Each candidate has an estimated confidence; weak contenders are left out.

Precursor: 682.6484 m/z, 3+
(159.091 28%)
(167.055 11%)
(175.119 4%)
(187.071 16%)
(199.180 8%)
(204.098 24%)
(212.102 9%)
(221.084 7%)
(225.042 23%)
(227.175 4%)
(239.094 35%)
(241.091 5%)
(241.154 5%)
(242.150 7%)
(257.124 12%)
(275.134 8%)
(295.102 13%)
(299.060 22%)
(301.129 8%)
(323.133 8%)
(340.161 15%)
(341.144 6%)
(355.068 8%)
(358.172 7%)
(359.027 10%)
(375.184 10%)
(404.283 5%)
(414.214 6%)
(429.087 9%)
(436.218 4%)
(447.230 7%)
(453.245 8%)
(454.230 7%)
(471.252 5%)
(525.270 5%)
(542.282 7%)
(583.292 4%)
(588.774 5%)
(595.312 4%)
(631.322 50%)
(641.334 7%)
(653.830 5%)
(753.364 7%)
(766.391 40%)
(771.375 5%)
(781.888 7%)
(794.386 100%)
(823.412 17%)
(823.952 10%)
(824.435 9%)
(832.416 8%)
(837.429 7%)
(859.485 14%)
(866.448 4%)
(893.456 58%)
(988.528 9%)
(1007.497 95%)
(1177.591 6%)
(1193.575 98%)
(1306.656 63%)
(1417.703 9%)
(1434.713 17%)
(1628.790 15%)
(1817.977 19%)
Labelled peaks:
  859.485 y9
  988.528 y10 +E
Candidate: C(+57.02)FSC(+57.02)DQFIEGEVVSALGK [60%]
Observed mass: 2044.923 Da

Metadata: The analysed material came from Homo sapiens. Experimental condition: material: kidney glomeruli (laser-microdissected, FFPE biopsy); clinical group: membranous nephropathy. The digesting enzyme was trypsin. Instrument = Q Exactive.